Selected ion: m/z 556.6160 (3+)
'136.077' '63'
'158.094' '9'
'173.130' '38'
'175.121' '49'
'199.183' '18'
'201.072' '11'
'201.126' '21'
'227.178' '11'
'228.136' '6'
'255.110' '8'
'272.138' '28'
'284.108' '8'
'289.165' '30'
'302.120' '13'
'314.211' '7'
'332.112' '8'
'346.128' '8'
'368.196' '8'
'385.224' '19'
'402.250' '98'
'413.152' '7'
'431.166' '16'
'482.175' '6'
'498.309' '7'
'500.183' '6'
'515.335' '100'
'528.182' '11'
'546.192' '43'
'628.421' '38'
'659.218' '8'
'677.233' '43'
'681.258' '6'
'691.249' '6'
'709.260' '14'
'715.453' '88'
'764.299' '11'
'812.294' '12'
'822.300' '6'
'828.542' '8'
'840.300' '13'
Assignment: unidentified
Neutral mass: 1666.826 Da

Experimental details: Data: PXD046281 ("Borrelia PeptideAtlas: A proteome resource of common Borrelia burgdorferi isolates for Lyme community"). Sampled organism(s): Borreliella burgdorferi. The sample: strain: B31; time: stationary phase; method: Q Exactive.